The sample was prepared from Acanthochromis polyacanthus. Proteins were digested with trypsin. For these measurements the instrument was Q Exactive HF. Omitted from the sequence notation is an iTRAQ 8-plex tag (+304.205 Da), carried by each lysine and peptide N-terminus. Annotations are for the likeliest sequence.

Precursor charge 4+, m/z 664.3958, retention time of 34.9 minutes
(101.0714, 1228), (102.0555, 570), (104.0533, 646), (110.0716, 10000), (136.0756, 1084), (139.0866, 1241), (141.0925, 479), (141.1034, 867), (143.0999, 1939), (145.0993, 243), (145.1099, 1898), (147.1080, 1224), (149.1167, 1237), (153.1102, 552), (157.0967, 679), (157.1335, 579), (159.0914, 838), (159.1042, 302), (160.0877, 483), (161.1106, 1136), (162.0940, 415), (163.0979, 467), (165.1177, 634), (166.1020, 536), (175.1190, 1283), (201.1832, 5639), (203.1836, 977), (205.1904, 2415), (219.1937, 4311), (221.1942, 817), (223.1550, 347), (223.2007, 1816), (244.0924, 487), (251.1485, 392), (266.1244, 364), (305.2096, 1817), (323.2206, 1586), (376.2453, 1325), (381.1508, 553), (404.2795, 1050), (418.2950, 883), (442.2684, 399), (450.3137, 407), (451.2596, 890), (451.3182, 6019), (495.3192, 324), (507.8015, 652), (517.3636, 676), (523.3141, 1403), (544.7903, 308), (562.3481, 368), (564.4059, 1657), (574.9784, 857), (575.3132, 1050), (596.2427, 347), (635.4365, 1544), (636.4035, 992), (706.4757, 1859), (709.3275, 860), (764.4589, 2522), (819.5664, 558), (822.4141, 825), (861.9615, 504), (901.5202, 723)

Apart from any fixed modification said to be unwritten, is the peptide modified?
No modification to report.

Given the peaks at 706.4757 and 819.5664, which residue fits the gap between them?
The interval measures 113.0907 and matches leucine or isoleucine (L/I), residue mass 113.0841.

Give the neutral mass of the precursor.
2653.554 Da, where the mass equals 4 times (m/z − 1.00728).

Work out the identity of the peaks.
451.3182 = y1 | 564.4059 = y2 | 635.4365 = y3 | 706.4757 = y4 | 819.5664 = y5 | 376.2453 = b1 | 523.3141 = b2 | 636.4035 = b3 | 764.4589 = b4 | 901.5202 = b5 | 451.2596 = b5 2+ | 507.8015 = b6 2+ | 861.9615 = b12 2+ | 574.9784 = b12 3+ | 495.3192 = a2 | 381.1508 = int HQD | 442.2684 = int ILSQ | 101.0714 = Q immonium | 110.0716 = H immonium | 305.2096 = whole tag | 575.3132 = b12 3+ 13C

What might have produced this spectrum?
1. AFLQHILSQHQDLLAAIK: confident

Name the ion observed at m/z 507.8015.
Peak m/z 507.8015 -> b6 2+: the first 6 residues (AFLQHI), charge 2+.

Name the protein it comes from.
ATP synthase subunit alpha (A0A3Q1G4F0), residues 511 to 528.

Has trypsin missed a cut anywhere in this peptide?
Zero missed sites.

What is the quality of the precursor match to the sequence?
We calculate m/z 664.3955, so the error is +0.4 ppm.